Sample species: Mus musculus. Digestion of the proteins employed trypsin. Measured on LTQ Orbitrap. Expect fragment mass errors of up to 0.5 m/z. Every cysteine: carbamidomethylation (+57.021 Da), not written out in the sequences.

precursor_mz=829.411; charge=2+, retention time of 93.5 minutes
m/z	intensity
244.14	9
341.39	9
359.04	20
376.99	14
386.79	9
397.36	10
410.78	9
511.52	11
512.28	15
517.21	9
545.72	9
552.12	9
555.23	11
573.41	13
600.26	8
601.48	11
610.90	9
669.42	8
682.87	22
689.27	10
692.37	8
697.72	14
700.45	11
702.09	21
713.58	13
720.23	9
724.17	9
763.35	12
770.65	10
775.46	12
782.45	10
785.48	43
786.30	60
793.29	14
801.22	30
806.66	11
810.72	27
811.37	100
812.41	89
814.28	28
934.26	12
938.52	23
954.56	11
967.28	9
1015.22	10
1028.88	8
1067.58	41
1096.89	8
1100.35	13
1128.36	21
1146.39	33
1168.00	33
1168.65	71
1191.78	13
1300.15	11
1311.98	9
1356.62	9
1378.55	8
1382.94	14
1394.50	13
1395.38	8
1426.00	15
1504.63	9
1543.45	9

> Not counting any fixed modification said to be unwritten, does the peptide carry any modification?
Yes, record a heavy SILAC label on K14.

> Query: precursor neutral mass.
(m/z − 1.00728) × 2 = 1656.807 Da.

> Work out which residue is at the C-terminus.
Lysine, i.e. K.

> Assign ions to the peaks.
397.36 -> y3, 512.28 -> y4, 938.52 -> y8, 1067.58 -> y9, 1168.65 -> y10, 376.99 -> b3, 720.23 -> b6, 934.26 -> b8, 1146.39 -> b10, 359.04 -> b3-H2O, 1356.62 -> b12-H2O, 692.37 -> a6

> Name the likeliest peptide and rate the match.
CDTLTEVDLVDLMK(+6.02)
Conf.: confident